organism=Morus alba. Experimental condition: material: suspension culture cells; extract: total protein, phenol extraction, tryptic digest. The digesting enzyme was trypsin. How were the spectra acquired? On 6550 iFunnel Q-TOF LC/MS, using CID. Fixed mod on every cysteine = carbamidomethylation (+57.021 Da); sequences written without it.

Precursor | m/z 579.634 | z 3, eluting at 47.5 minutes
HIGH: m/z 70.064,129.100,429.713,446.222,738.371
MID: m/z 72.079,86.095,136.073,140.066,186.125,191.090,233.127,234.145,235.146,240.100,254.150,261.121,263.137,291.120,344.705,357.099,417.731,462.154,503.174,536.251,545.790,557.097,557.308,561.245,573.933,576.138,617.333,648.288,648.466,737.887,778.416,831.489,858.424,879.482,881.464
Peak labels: 234.15 is y2 +SK; 446.22 is y4 +PD; 561.25 is y5 +D; 648.29 is y6 +S; 858.42 is y8 +PI; 429.71 is y8²⁺; 737.89 is y13²⁺; 263.14 is b2 +YV; 778.42 is b6; 879.48 is b7 +T; 129.10 is y1-H2O; 235.15 is a2; 233.13 is internal-PY-CO; 261.12 is internal-PY; 70.06 is Imm-P; 72.08 is Imm-V; 86.10 is Imm-L/I; 136.07 is Imm-Y
Best match: YVVRPYTPISDPDSK, 99%
Mods: none | Elemental formula: C79H121N19O25 | Monoisotopic mass: 1735.8781 Da | Matched intensity: 63% | Cleavages seen: 7 of 14 | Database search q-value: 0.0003 | Precursor neutral mass: 1735.880 Da